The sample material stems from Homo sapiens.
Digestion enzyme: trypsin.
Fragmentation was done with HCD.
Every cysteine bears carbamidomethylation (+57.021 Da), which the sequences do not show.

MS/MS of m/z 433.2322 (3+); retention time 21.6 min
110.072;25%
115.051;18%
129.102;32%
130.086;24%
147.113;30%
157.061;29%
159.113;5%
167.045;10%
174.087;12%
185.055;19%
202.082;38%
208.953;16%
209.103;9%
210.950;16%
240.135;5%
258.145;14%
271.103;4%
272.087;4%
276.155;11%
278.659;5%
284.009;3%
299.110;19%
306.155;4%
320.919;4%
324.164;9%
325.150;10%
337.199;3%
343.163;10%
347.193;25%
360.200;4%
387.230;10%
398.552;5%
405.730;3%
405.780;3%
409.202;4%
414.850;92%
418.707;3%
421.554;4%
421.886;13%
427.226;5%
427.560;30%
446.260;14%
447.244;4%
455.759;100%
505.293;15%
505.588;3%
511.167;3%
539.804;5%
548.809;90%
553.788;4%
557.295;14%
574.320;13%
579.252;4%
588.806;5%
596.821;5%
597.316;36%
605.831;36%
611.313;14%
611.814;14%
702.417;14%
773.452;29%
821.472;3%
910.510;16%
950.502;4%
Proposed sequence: SNSVHAKQVAEK
ID confidence: 99%
PTMs: none
Formula: C54H92N18O19
Monoisotopic mass: 1296.6786 Da
Mass error: -3.0 ppm
Share of listed intensity explained: 69%
Precursor neutral mass: 1296.675 Da
Explained peaks: 147.11 (y1), 276.16 (y2), 347.19 (y3), 446.26 (y4), 574.32 (y5), 702.42 (y6), 773.45 (y7), 387.23 (y7(2+)), 910.51 (y8), 455.76 (y8(2+)), 505.29 (y9(2+)), 337.20 (y9(3+)), 548.81 (y10(2+)), 605.83 (y11(2+)), 202.08 (b2), 129.10 (y1-H2O), 130.09 (y1-NH3), 258.15 (y2-H2O), 557.30 (y5-NH3), 278.66 (y5-H2O(2+)), 447.24 (y8-NH3(2+)), 539.80 (y10-H2O(2+)), 596.82 (y11-H2O(2+)), 597.32 (y11-NH3(2+)), 185.06 (b2-NH3), 271.10 (b3-H2O), 272.09 (b3-NH3), 579.25 (b6-NH3), 174.09 (a2), 427.23 (prec-H2O(3+)), 427.56 (prec-NH3(3+)), 209.10 (internal HA), 306.16 (internal SVH-H2O), 324.16 (internal SVH), 110.07 (immonium H)